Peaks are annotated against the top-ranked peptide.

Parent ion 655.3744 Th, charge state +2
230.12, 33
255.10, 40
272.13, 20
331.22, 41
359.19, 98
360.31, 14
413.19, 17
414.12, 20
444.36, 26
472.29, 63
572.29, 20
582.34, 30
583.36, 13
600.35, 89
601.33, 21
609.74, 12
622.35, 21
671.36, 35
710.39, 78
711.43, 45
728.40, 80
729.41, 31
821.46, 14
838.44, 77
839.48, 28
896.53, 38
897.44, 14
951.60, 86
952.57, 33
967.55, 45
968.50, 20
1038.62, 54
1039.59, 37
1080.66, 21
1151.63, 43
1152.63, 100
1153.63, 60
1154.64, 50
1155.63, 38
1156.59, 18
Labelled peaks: 272.13 is y2 +PR; 414.12 is y4 +AA; 582.34 is y6 +PA; 710.39 is y8 +AG; 838.44 is y9 +Q; 951.60 is y10 +L; 359.19 is b1 +(+229.16)-E; 472.29 is b2 +L; 600.35 is b3 +Q; 671.36 is b4 +A; 728.40 is b5 +G; 896.53 is b7 +PA; 967.55 is b8 +A; 1038.62 is b9 +A; 622.35 is y7-NH3; 821.46 is y9-NH3; 331.22 is a1; 444.36 is a2; 572.29 is a3; 360.31 is b1 13C; 601.33 is b3 13C; 711.43 is y8 13C; 729.41 is b5 13C; 839.48 is y9 13C; 897.44 is b7 13C; 952.57 is y10 13C; 968.50 is b8 13C; 1039.59 is b9 13C
Ranked matches:
1. (+229.16)-ELQAGPAAAPR: 99%
Formula: C54[13C]4H97N16[15N]O17; Monoisotopic mass: 1308.7353 Da; Error: -0.8 ppm; Explained intensity: 73%; Backbone bonds with an ion: 8 of 10; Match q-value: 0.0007; From protein: DUF2061 domain-containing protein (PCAL00307_LOCUS22340, A0A7S4A8I7); Measured neutral mass: 1308.734 Da

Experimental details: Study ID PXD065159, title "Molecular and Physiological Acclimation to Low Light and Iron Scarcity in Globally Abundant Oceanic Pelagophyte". Source species: Pelagomonas calceolata. Sample details: strain: CCMP1756; material: cells; medium: Aquil synthetic seawater; mixed conditions: iron replete, deplete and resupply at high and low light, day and night, plus pooled reference; fraction: 3. The peptides result from digestion with trypsin. Fragmentation was carried out by CID, with LTQ Orbitrap Velos as the instrument. Fragment m/z values are accurate only to about 0.5.